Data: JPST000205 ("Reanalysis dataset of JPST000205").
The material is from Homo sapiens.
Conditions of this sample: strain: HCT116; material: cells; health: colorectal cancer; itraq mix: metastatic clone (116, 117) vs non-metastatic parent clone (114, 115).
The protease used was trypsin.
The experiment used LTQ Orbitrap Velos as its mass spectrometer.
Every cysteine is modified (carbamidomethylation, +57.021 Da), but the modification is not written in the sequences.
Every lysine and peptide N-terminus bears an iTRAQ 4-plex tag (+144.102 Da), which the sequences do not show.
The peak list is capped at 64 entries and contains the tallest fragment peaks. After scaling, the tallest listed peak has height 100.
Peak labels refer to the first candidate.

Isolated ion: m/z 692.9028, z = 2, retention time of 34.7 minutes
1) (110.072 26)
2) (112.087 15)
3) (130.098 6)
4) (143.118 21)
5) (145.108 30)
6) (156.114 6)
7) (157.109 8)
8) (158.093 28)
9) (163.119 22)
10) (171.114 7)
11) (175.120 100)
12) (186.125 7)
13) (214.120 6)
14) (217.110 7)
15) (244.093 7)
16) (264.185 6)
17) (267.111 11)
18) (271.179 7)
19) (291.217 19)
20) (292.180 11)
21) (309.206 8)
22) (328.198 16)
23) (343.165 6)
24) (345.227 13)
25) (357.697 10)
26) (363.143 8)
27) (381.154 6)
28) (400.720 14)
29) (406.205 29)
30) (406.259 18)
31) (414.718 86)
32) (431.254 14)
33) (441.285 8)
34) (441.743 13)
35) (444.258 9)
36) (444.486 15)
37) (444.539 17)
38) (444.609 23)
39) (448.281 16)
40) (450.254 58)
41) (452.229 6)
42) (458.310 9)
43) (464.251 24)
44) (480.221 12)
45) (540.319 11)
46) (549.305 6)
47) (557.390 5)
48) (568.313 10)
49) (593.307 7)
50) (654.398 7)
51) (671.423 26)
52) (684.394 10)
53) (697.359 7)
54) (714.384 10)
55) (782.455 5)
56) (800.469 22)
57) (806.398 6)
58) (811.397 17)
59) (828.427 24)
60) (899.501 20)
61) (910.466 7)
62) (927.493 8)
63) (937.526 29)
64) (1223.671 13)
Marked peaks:
175.120: y1
345.227: y3
458.310: y4
671.423: y6
800.469: y7
937.526: y8
292.180: b1
448.281: b2
714.384: b4
828.427: b5
414.718: b5++
927.493: b6
464.251: b6++
549.305: b8++
157.109: y1-H2O
158.093: y1-NH3
271.179: y2-NH3
328.198: y3-NH3
441.285: y4-NH3
654.398: y6-NH3
782.455: y7-H2O
431.254: b2-NH3
568.313: b3-NH3
697.359: b4-NH3
811.397: b5-NH3
406.205: b5-NH3++
910.466: b6-NH3
264.185: a1
899.501: a6
684.394: precursor-NH3++
143.118: IG-CO internal
171.114: IG internal
186.125: NV-CO internal
214.120: NV internal
244.093: EN internal
267.111: HE internal
343.165: ENV internal
363.143: HEN-H2O internal
381.154: HEN internal
480.221: HENV internal
110.072: imm H
112.087: imm R-NH3
145.108: tag ion
Proposed sequence: FRHENVIGIR 0.99
Molecular formula: C59[13C]3H101N20[15N]O15
Error: +3.9 ppm
Bond coverage: 9 of 9
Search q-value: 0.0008
Source protein: Mitogen-activated protein kinase 3 (MAPK3, P27361)
Order not fixed by the main ion series: none